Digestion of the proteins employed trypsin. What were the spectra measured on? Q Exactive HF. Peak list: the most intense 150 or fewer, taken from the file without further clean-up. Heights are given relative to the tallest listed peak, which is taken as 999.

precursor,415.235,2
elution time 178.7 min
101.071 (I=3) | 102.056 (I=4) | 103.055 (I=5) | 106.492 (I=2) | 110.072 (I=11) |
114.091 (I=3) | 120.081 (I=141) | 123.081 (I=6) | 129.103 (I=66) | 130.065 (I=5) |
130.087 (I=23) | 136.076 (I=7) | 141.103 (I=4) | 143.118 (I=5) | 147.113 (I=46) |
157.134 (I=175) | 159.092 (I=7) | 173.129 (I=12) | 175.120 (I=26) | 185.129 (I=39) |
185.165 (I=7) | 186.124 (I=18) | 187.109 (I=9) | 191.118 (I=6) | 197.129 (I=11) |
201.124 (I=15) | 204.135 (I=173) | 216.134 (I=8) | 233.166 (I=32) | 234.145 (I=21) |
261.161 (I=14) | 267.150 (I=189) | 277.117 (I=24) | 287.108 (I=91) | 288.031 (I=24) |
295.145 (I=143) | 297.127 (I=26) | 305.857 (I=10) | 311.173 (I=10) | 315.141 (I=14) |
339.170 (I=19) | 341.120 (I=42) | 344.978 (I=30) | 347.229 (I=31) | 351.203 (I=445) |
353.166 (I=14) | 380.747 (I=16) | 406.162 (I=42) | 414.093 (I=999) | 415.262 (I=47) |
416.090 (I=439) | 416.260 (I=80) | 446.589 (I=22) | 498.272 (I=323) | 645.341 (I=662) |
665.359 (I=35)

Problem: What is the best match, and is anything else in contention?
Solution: ALFFFGK
P(correct): 0.99
Other contenders: none in contention

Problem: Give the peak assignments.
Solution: 120.081 -> immonium F, 129.103 -> y1-H2O+, 130.087 -> y1-NH3+, 147.113 -> y1+, 157.134 -> a2+, 185.129 -> b2+, 186.124 -> y2-H2O+, 187.109 -> y2-NH3+, 204.135 -> y2+, 233.166 -> LF-CO internal, 261.161 -> LF internal, 267.150 -> FF-CO internal, 295.145 -> FF internal, 351.203 -> y3+, 498.272 -> y4+, 645.341 -> y5+

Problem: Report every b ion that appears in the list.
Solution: b2.

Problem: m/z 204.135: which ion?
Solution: Ion: y2+. m/z: 204.135. Corresponds to the last 2 residues (GK), charge 1+.

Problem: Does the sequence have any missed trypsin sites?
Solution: Missed cleavages: none.

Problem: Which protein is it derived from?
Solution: Kelch motif domain-containing protein (BN1205_010650, V4Z769, Toxoplasma gondii), residues 269 to 275.